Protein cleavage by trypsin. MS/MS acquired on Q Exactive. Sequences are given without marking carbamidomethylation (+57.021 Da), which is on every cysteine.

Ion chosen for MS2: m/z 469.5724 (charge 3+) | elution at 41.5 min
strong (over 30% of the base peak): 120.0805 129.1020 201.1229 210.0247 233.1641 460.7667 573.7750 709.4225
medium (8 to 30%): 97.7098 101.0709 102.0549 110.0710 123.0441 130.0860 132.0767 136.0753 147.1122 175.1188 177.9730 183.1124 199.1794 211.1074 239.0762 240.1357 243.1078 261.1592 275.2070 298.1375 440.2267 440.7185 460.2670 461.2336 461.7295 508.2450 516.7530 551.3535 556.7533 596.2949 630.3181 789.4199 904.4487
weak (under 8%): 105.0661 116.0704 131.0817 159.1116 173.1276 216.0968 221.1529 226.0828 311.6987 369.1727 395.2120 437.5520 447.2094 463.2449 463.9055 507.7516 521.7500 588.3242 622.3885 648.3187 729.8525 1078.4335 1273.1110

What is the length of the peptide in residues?
Length: 12 residues.

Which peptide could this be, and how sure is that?
FINQDSAERAQK (99%)

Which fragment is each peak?
120.0805 immonium F
233.1641 a(2)
129.1020 y(1)-H2O
573.7750 y(10)++
147.1122 y(1)
904.4487 y(8)
130.0860 y(1)-NH3
789.4199 y(7)
101.0709 immonium Q
630.3181 y(11)++
261.1592 b(2)
508.2450 y(9)-NH3++
102.0549 immonium E
516.7530 y(9)++
507.7516 y(9)-H2O++
395.2120 y(7)++

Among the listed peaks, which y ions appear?
y1, y7, y8, y9, y10 and y11.